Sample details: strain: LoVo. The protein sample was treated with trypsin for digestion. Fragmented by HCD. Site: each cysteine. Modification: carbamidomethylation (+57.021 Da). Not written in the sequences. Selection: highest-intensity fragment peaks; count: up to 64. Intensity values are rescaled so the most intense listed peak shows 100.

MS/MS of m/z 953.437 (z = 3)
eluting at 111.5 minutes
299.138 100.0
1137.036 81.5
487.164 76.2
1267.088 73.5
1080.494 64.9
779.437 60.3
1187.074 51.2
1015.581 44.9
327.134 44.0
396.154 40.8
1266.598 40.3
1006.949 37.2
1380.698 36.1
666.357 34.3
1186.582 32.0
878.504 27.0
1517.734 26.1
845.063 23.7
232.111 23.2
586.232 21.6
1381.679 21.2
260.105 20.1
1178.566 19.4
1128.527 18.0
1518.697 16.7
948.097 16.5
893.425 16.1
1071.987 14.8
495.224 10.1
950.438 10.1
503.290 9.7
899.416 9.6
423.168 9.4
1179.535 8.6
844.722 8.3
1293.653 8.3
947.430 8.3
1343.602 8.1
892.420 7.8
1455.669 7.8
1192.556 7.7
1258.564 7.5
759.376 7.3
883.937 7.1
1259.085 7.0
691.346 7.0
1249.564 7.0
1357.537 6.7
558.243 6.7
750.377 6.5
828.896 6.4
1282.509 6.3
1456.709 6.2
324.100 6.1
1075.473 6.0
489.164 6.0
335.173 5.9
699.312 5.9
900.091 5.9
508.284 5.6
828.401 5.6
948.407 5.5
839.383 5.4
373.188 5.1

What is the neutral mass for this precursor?
Using (m/z − 1.00728) × 3, the mass is 2857.289 Da.

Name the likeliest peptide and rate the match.
YYCVLFNDEHHSYDHVIYSLQR
Estimated probability: 99%

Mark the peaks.
y4	503.290
y5	666.357
y6	779.437
y7	878.504
y8	1015.581
y8^2	508.284
y10	1293.653
y11	1380.698
y12	1517.734
y12^2	759.376
y14^2	892.420
y16^2	1006.949
y17^2	1080.494
y18^2	1137.036
y19^2	1186.582
y20^2	1266.598
y20^3	844.722
b2	327.134
b3	487.164
b4	586.232
b5	699.312
b8	1075.473
y12-H2O^2	750.377
y17-NH3^2	1071.987
y18-NH3^2	1128.527
a2	299.138
precursor-H2O^3	947.430
internal CV-CO	232.111
internal CV	260.105
internal YC	324.100
internal CVL	373.188
internal YCV	423.168
y20^3 13C	845.063
y19^2 13C	1187.074